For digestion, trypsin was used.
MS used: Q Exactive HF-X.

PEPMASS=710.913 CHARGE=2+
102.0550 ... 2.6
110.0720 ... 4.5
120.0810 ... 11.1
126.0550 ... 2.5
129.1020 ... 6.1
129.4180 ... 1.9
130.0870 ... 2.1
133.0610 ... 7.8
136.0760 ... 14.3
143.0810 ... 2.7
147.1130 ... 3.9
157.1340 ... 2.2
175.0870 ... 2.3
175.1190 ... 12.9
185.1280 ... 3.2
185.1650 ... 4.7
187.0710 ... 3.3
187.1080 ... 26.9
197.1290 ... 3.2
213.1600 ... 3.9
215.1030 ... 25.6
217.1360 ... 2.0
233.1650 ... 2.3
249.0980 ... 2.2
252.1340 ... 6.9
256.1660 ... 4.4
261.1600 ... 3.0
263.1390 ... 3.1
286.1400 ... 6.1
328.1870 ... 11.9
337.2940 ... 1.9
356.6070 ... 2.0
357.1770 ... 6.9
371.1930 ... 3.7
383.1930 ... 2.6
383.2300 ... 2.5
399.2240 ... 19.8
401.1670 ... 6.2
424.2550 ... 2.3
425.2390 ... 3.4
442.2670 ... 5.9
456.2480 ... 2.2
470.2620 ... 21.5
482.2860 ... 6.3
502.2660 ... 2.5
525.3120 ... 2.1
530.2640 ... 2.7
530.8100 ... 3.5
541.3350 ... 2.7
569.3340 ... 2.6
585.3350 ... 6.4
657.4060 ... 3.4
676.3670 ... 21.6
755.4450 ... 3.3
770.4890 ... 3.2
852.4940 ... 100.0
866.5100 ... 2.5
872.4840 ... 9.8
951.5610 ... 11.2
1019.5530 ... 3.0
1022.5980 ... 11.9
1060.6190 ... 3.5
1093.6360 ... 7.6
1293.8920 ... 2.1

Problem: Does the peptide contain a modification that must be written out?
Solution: No, nothing to report.

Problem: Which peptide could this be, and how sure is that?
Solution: DVLAAVPGLPVVDR
Assignment confidence: 99%

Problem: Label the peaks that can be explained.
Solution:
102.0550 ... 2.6 unknown
110.0720 ... 4.5 unknown
120.0810 ... 11.1 unknown
126.0550 ... 2.5 unknown
129.1020 ... 6.1 unknown
129.4180 ... 1.9 unknown
130.0870 ... 2.1 unknown
133.0610 ... 7.8 unknown
136.0760 ... 14.3 unknown
143.0810 ... 2.7 int AA
147.1130 ... 3.9 unknown
157.1340 ... 2.2 int LA-CO
175.0870 ... 2.3 unknown
175.1190 ... 12.9 y1
185.1280 ... 3.2 int LA
185.1650 ... 4.7 int VL-CO
187.0710 ... 3.3 unknown
187.1080 ... 26.9 a2
197.1290 ... 3.2 int VP
213.1600 ... 3.9 int VL
215.1030 ... 25.6 b2
217.1360 ... 2.0 unknown
233.1650 ... 2.3 unknown
249.0980 ... 2.2 unknown
252.1340 ... 6.9 unknown
256.1660 ... 4.4 int LAA
261.1600 ... 3.0 unknown
263.1390 ... 3.1 unknown
286.1400 ... 6.1 unknown
328.1870 ... 11.9 b3
337.2940 ... 1.9 unknown
356.6070 ... 2.0 unknown
357.1770 ... 6.9 unknown
371.1930 ... 3.7 unknown
383.1930 ... 2.6 unknown
383.2300 ... 2.5 unknown
399.2240 ... 19.8 b4
401.1670 ... 6.2 unknown
424.2550 ... 2.3 unknown
425.2390 ... 3.4 unknown
442.2670 ... 5.9 a5
456.2480 ... 2.2 unknown
470.2620 ... 21.5 b5
482.2860 ... 6.3 unknown
502.2660 ... 2.5 unknown
525.3120 ... 2.1 unknown
530.2640 ... 2.7 unknown
530.8100 ... 3.5 unknown
541.3350 ... 2.7 a6
569.3340 ... 2.6 b6
585.3350 ... 6.4 y5
657.4060 ... 3.4 unknown
676.3670 ... 21.6 unknown
755.4450 ... 3.3 y7
770.4890 ... 3.2 unknown
852.4940 ... 100.0 y8
866.5100 ... 2.5 unknown
872.4840 ... 9.8 unknown
951.5610 ... 11.2 y9
1019.5530 ... 3.0 unknown
1022.5980 ... 11.9 y10
1060.6190 ... 3.5 unknown
1093.6360 ... 7.6 y11
1293.8920 ... 2.1 unknown

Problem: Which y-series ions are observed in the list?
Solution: y1, y5, y7, y8, y9, y10 and y11.

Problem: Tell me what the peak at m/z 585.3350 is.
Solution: At m/z 585.3350: y5, corresponding to the last 5 residues (PVVDR), charge 1+.

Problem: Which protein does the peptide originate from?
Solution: Possible magnesium chelatase (Rv0958, P71552, Mycobacterium tuberculosis), residues 404 to 417.

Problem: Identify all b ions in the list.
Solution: b2, b3, b4, b5 and b6.